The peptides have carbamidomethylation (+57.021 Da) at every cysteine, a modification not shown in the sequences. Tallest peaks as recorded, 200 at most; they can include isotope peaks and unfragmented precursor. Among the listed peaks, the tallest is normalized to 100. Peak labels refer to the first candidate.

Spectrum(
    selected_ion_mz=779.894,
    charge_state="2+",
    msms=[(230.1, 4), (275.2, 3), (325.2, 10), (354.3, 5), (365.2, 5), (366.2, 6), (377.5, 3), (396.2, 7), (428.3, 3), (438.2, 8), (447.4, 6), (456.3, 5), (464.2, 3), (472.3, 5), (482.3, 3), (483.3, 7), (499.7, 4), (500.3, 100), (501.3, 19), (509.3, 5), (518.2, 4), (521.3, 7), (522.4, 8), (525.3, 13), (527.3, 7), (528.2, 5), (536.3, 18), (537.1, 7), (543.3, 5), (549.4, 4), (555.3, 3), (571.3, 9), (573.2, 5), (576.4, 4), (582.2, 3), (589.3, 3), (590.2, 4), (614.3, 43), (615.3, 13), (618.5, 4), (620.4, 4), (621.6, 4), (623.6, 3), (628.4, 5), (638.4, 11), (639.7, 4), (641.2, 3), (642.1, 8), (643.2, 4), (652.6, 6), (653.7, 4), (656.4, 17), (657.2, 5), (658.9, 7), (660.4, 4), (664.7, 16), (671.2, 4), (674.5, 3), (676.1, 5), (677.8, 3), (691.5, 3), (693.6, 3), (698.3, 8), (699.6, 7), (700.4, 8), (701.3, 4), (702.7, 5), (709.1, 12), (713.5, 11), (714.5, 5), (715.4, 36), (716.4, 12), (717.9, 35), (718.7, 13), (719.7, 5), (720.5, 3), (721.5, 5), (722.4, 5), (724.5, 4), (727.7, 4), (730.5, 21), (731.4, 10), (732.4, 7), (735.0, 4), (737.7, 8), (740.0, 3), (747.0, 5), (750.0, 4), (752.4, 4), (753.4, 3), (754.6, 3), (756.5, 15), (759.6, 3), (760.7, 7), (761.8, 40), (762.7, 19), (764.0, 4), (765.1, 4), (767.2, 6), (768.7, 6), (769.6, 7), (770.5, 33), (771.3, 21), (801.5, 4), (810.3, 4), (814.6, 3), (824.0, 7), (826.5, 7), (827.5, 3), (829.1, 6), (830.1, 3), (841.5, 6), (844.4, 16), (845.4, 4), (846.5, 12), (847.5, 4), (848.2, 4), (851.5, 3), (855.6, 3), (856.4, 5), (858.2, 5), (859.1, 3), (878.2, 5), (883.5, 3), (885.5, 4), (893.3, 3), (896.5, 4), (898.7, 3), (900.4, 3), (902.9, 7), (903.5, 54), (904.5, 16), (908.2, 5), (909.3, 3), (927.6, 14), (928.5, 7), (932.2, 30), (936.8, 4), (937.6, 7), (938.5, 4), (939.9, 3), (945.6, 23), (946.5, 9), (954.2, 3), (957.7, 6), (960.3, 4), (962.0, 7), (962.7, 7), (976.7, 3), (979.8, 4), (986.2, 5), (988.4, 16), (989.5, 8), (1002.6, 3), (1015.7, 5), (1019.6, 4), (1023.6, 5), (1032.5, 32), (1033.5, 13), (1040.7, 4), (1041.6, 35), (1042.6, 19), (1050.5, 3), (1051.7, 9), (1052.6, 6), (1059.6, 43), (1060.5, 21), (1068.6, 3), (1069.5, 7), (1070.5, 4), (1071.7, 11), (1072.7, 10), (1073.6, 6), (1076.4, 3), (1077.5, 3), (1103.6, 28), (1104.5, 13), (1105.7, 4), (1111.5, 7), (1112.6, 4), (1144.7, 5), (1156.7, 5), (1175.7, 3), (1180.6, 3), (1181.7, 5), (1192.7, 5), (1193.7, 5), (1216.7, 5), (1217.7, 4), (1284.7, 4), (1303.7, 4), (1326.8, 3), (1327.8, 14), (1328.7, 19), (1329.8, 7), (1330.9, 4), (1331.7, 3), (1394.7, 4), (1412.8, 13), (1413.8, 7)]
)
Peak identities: y2 at 275.2, b4-H2O at 325.2, a5 at 428.3, b5-H2O at 438.2, b5 at 456.3, y4-H2O at 482.3, y4-NH3 at 483.3, y4 at 500.3, y4 iso1 at 501.3, b6-H2O at 509.3, b6 at 527.3, y5 at 614.3, y5 iso1 at 615.3, b7-H2O at 638.4, b7 at 656.4, b7 iso1 at 657.2, y13++ at 709.1, b8 at 713.5, b8 iso1 at 714.5, y6 at 715.4, y6 iso1 at 716.4, precursor-H2O++ at 770.5, b9-H2O at 826.5, b9-H2O iso1 at 827.5, b9 at 844.4, b9 iso1 at 845.4, y7 at 846.5, y7 iso1 at 847.5, y8 at 903.5, y8 iso1 at 904.5, b10-H2O at 927.6, b10-H2O iso1 at 928.5, b10 at 945.6, b10 iso1 at 946.5, y9 at 1032.5, y9 iso1 at 1033.5, b11-H2O at 1041.6, b11-H2O iso1 at 1042.6, b11 at 1059.6, b11 iso1 at 1060.5, y10 at 1103.6, y10 iso1 at 1104.5, b12 at 1156.7, b13 at 1284.7, y12 at 1303.7, b14-H2O at 1394.7, b14 at 1412.8, b14 iso1 at 1413.8
Call: AALSLAEGMTNPQQK
Reliability: near certain
Formula: C65H111N19O23S
Intensity explained: 45%
Backbone bonds with an ion: 12 of 14
Source protein: Endonuclease/exonuclease/phosphatase domain-containing protein (CHLRE_11g475900v5, A8JFP4)
Position in protein: 333-347
Observed mass: 1557.773 Da
Order not shown by the fragments: S4-L5

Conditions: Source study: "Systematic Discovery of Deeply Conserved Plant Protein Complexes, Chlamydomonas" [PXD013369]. Species: Chlamydomonas reinhardtii. Conditions of this sample: run type: fraction series; strain: UTEX 2337 (cell wall-less); material: whole cells; extract: nuclear extract (CelLytic PN kit); method: size exclusion fractionation (BioSep-SEC-s4000), Orbitrap Fusion; fraction: 34. The protein sample was treated with trypsin for digestion. MS2 resolution: low (0.5 m/z tolerance).